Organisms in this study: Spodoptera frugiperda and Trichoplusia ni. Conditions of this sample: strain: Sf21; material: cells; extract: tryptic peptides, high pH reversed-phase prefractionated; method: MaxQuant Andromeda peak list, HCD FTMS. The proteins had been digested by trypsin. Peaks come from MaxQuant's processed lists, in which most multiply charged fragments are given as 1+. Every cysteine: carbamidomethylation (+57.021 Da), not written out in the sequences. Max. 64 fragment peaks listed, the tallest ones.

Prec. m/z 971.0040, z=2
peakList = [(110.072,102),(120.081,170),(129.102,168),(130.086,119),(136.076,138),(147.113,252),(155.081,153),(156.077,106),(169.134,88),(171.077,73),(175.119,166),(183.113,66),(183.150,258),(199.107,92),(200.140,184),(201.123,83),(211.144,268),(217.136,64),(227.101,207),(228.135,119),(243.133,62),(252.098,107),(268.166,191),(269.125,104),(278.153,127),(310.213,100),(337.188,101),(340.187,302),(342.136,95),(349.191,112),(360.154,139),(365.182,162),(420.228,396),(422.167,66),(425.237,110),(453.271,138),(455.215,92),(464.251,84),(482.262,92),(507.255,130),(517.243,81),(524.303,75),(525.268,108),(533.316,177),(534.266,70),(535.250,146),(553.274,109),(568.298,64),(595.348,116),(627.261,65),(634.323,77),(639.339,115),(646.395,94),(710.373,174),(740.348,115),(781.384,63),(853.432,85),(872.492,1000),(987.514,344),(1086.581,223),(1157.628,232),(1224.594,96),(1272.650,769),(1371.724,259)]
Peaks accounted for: y(1) (147.113) | y(2) (278.153) | y(3) (349.191) | y(4) (420.228) | y(5) (533.316) | y(6) (646.395) | y(8) (872.492) | y(9) (987.514) | y(10) (1086.581) | y(11) (1157.628) | y(12) (1272.650) | y(13) (1371.724) | b(4) (360.154) | y(1)-18 (129.102) | y(1)-17 (130.086) | b(2)-18 (171.077) | b(4)-18 (342.136) | int. GP (155.081) | int. PL-28 (183.150) | int. PE-28 (199.107) | int. PL (211.144) | int. PE (227.101) | int. EI (243.133) | int. GPL (268.166) | int. NGP (269.125) | int. PLV (310.213) | int. PEI (340.187) | int. PLVD (425.237) | int. PEII (453.271) | int. DPEI (455.215) | int. PLVDAV (595.348)
Peptide: STNGPLVDAVDPEIIAAMK
How sure: confident
Alternative assignments: none close
Theoretical neutral mass: 1939.9925 Da
Error: +0.5 ppm
Matched intensity: 66%
Bonds covered: 13 of 18
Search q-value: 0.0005
Measured neutral mass: 1939.993 Da
Order not fixed by the main ion series: S1-G4, P5-L6, P12-E13